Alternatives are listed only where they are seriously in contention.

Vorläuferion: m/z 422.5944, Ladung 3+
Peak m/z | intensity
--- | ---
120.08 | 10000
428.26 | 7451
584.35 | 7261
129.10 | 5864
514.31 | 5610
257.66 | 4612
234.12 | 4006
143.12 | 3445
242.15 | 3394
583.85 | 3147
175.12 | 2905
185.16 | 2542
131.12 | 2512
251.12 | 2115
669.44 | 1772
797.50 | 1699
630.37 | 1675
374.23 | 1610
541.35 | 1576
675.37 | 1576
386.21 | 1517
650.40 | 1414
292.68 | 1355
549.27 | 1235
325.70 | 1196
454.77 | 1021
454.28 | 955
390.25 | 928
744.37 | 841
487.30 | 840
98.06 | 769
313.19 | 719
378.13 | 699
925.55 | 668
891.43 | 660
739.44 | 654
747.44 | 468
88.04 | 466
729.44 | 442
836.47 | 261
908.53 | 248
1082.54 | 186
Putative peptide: VGALQQKIPGVR (99%)
Error: -0.1 ppm
Share of listed intensity explained: 32%
Bond coverage: 7 of 11
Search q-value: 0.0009
Source protein: MAX gene-associated protein (Mga, A2AWL7)
Organism: Mus musculus
Stretches of unproven order: G2-L4, P9-V11
Peak annotations: y4 at 428.26, a2 at 129.10, internal GAL at 242.15, y11++ at 583.85, y1 at 175.12, y6 at 669.44, y7 at 797.50, y5 at 541.35, internal ALQ at 313.19, y8 at 925.55, y8-NH3 at 908.53

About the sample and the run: This one is from Mus musculus. Sample conditions: material: nuclear extract; extract: GFP-trap immunoprecipitate. The proteins were cleaved with trypsin. Recorded with HCD fragmentation (instrument: Q Exactive HF-X).